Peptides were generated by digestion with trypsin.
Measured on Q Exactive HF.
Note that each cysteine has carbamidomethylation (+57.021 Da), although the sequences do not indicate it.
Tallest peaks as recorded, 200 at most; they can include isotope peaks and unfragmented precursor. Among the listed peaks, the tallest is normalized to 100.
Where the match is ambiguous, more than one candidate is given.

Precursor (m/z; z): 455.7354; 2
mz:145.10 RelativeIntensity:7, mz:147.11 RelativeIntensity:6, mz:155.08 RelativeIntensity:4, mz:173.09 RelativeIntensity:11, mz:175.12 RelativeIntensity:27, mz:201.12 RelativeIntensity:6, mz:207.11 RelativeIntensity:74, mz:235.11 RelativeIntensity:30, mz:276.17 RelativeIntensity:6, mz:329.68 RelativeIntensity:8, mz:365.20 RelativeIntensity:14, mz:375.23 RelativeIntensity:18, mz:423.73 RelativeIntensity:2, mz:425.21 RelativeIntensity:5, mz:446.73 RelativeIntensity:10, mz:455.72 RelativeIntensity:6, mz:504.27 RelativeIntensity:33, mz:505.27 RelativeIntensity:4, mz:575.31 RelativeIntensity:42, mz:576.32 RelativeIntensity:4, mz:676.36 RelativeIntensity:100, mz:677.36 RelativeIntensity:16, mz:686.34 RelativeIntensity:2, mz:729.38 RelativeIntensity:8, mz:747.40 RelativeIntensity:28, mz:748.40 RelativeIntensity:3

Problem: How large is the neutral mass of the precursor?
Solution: 909.456 Da, obtained as 2 × (m/z − 1.00728).

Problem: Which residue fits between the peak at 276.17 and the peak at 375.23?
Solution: Measured gap 99.06 versus residue mass 99.07: a match to valine (V).

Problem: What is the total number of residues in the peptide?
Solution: The peptide has 8 residues.

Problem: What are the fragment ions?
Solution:
175.12: y1
276.17: y2
375.23: y3
504.27: y4
575.31: y5
676.36: y6
747.40: y7
235.11: b2
329.68: y6-H2O++
729.38: y7-H2O
365.20: y7-H2O++
207.11: a2
446.73: precursor-H2O++
145.10: internal-AT-CO
155.08: internal-AT-H2O
173.09: internal-AT
201.12: internal-VT
505.27: y4 iso1
576.32: y5 iso1
677.36: y6 iso1
748.40: y7 iso1

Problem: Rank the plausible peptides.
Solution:
* YATAQ(+0.98)VTR [99%]

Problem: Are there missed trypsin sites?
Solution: Count: 0.